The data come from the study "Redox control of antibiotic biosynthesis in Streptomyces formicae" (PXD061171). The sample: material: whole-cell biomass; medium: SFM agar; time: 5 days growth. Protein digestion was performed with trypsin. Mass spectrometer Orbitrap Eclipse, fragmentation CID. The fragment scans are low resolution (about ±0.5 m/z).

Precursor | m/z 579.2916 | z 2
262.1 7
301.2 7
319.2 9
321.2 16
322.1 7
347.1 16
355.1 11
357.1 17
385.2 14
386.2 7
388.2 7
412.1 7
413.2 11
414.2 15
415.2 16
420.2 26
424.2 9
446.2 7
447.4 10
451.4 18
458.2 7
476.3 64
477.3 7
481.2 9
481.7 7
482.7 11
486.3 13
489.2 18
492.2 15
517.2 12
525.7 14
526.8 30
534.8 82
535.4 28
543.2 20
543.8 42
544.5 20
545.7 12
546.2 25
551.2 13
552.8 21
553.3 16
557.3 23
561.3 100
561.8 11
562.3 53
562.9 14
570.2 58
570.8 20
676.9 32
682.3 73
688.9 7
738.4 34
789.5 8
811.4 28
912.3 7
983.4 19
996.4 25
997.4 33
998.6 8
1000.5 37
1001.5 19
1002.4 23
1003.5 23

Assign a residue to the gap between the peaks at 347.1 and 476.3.
The separation is 129.2, consistent with glutamate (E) at residue mass 129.0.

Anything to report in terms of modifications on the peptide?
Yes. To be listed: a TMTpro tag on the N-terminus.

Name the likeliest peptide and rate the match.
(tmtpro)-DFDETAR [0.90]

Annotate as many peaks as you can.
347.1 y3, 476.3 y4, 738.4 y6, 420.2 b1, 682.3 b3, 811.4 b4, 912.3 b5, 983.4 b6, 458.2 y4-H2O, 570.2 prec-H2O²⁺, 477.3 y4 iso1

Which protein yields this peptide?
UDP-glucose 4-epimerase (KY5_0512, A0A291Q1C5), residues 83 to 89.